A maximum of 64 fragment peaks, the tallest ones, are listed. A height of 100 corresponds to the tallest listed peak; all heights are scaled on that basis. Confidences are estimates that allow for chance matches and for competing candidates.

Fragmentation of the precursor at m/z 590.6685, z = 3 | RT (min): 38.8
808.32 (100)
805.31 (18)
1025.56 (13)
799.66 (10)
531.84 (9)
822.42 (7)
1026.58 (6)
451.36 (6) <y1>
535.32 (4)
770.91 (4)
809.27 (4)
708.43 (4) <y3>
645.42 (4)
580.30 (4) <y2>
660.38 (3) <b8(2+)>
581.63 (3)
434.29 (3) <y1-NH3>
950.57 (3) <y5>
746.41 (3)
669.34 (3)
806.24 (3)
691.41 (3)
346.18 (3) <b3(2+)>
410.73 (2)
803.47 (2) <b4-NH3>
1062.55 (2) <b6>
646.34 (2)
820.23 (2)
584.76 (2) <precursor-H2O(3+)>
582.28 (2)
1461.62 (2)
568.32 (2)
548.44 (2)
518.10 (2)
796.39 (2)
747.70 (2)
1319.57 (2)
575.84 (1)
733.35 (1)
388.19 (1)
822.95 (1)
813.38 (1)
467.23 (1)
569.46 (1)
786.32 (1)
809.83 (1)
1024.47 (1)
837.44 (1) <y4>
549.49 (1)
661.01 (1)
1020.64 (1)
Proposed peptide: [TMTpro]-RTEELEQEK[TMTpro]
Estimated probability: 0.99
Chemical formula: C63[13C]14H130N16[15N]4O26
Theoretical neutral mass: 1768.9816 Da
Error: +1.2 ppm
Cleavages seen: 6 of 8
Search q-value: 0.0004
From protein: Retinal guanylyl cyclase 1 (Gucy2e, P52785)
Residues: 841-849
Neutral mass: 1768.984 Da
Residues the ladder does not order: R1-E3

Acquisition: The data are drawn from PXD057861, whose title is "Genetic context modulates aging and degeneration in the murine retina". organism=Mus musculus. Sample details: material: retina; mixed conditions: nine mouse strains at 4, 12 and 18 months, both sexes, plus pooled carrier channel. Peptides were produced with trypsin as the protease. The peptide ions were fragmented by CID; the mass spectrometer was Orbitrap Eclipse. Fragment m/z values are accurate only to about 0.5.